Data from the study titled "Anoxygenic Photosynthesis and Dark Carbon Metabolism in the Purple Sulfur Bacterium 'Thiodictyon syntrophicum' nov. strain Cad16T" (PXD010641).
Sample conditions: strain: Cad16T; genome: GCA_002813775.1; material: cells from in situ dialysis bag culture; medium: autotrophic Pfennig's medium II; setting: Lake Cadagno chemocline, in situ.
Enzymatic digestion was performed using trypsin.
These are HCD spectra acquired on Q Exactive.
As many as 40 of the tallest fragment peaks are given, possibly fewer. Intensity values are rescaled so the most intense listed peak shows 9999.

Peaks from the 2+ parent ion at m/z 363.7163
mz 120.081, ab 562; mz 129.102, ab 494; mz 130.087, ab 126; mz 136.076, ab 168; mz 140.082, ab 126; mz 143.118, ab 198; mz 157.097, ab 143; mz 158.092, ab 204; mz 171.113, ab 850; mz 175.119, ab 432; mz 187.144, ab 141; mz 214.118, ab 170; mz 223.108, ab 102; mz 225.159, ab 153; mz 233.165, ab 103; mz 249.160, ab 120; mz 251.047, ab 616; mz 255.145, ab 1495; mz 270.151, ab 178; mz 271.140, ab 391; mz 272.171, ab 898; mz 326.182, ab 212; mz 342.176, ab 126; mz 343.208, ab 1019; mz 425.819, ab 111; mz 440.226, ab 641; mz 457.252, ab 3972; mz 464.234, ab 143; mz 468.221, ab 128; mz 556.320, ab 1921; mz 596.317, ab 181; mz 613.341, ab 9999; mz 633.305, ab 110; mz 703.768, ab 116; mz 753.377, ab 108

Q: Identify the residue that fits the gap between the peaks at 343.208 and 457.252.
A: The peaks are 114.044 apart, matching asparagine (N) with residue mass 114.043.

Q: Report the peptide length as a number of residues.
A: 7 residues long.

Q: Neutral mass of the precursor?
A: The value is 725.418 Da, the product of (m/z − 1.00728) and 2.

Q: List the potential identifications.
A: IGVNAPR
How sure: 99%

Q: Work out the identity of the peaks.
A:
175.119: y1
272.171: y2
343.208: y3
457.252: y4
556.320: y5
613.341: y6
171.113: b2
158.092: y1-NH3
255.145: y2-NH3
326.182: y3-NH3
440.226: y4-NH3
270.151: y5-NH3^2
596.317: y6-NH3
143.118: a2
129.102: internal GV-CO
157.097: internal GV
214.118: internal VN
271.140: internal GVN
342.176: internal GVNA